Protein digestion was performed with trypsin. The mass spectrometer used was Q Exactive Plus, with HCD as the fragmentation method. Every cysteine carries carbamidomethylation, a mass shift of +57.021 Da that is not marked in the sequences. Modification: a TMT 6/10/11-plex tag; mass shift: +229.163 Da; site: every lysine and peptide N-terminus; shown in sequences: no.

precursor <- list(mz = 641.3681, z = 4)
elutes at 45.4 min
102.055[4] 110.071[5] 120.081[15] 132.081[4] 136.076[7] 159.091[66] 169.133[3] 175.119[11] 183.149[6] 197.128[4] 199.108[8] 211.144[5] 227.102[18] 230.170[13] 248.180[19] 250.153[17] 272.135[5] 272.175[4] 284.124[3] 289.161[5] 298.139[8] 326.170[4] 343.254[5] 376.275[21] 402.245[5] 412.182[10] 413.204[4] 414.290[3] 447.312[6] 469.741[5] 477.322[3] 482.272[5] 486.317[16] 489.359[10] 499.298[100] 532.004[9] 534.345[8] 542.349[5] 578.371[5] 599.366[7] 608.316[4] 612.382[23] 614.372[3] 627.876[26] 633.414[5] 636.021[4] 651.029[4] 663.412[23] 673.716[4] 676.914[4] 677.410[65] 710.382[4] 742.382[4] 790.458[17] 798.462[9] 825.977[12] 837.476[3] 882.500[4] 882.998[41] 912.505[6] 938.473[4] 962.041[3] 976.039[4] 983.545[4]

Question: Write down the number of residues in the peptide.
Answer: The peptide is 19 residues long.

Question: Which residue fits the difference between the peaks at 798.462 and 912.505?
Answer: Difference 114.043, in line with asparagine (N) (residue mass 114.043).

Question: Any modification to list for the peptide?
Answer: No modification to report.

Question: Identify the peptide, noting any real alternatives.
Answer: IAAEKPEGVPEANWLPINR
Confidence in the match: near certain, 99%
Not ruled out: n/a

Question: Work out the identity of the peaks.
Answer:
102.06 imm(E)
159.09 imm(W)
169.13 int VP-CO
175.12 y(1)
183.15 int LP-CO
197.13 int VP
199.11 int PE-CO
211.14 int LP
227.10 int PE
230.17 tag ion
250.15 y(4) 2+
272.14 y(2)-NH3
284.12 int PEG
289.16 y(2)
298.14 int PEA
326.17 int VPE
343.25 b(1)
402.25 y(3)
412.18 int PEAN
414.29 b(2)
482.27 y(4)-NH3
486.32 b(5) 2+
499.30 y(4)
599.37 b(7) 2+
612.38 y(5)
614.37 b(4)
627.88 b(8) 2+
677.41 b(9) 2+
790.46 b(11) 2+
798.46 y(6)
825.98 b(12) 2+
883.00 b(13) 2+
912.51 y(7)
976.04 b(14) 2+
983.55 y(8)

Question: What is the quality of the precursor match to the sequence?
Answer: The m/z should be 641.3666 in theory, so the error is +2.4 ppm.

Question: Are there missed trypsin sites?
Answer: No, none.

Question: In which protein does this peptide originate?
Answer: DUF1214 domain-containing protein (E8L03_07225, A0ABX6NKZ0), residues 366 to 384 (not unique: other genes encoding it, 1).